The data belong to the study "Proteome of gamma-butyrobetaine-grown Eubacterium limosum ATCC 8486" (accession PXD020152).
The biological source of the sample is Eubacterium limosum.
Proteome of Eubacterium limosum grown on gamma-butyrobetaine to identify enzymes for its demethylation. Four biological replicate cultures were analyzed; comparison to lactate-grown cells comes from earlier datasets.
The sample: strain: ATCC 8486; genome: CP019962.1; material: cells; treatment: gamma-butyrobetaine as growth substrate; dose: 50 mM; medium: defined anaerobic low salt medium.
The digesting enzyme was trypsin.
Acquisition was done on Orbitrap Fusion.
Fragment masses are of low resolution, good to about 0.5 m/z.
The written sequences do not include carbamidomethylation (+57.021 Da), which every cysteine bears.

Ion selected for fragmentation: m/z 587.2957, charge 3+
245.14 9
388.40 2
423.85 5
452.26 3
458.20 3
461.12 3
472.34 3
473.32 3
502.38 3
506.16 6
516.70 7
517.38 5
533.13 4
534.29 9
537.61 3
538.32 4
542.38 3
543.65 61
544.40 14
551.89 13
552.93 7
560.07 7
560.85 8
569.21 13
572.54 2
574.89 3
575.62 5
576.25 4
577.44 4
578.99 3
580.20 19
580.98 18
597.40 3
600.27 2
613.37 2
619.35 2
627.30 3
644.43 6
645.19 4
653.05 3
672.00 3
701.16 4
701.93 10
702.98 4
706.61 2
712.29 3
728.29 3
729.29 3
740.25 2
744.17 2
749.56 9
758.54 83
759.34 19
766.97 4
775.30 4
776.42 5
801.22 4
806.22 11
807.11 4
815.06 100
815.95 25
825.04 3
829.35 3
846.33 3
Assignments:
mz,ion
245.14,y2
472.34,y4
600.27,y5
458.20,b4
644.43,b5
775.30,b6
846.33,b7
701.93,b12²⁺
758.54,b13²⁺
815.06,b14²⁺
749.56,b13-H2O²⁺
806.22,b14-H2O²⁺
Ranked matches:
  NIETWMAGEQQNIIL [0.99]
Modifications: none
Calculated monoisotopic mass: 1758.8611 Da
Backbone bonds with an ion: 9 of 14
Measured neutral mass: 1758.865 Da
Order not fixed by the main ion series: N1-T4, G8-Q10